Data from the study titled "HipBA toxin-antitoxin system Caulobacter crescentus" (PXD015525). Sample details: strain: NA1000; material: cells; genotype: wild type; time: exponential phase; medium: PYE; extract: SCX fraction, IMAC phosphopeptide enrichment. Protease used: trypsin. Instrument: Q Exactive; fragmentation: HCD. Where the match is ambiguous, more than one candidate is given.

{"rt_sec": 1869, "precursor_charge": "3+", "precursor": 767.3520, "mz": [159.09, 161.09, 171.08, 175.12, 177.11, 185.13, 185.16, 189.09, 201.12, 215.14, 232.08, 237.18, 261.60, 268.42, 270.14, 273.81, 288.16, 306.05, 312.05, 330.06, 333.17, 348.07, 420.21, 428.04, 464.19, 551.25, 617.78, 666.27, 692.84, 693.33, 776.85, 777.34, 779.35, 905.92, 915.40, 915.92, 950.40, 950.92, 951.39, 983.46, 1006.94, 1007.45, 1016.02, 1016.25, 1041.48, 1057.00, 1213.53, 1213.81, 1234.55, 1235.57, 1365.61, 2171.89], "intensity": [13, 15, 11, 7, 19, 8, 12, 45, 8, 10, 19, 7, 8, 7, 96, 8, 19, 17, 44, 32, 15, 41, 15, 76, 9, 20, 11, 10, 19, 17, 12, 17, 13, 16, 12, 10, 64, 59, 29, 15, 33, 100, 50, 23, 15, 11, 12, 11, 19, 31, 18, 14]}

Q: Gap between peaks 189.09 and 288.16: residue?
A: The gap comes to 99.07. The residue that fits is valine (V), residue mass 99.07.

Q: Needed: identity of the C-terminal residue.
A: Lysine [K].

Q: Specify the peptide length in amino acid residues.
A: It has 20 residues.

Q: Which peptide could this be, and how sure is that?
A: TSVLANYWMHNGFLDMSGEK (confidence 99%)

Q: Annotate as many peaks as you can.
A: imm. W = 159.09; a2 = 161.09; b2-H2O = 171.08; b2 = 189.09; b3-H2O = 270.14; b3 = 288.16; y3 = 333.17; y4 = 420.21; int NYW = 464.19; y5 = 551.25; y11(2+) = 617.78; y6 = 666.27; y7 = 779.35; y16(2+) = 950.40; y9 = 983.46; y17(2+) = 1006.94; y11 = 1234.55; y12 = 1365.61

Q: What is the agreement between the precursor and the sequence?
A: m/z (calc) = 767.3540; error = -2.6 ppm.

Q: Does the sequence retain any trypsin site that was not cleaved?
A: None were missed.

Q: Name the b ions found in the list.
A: b2 and b3.

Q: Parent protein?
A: Cysteine--tRNA ligase (cysS, B8GZS3), residues 250 to 269.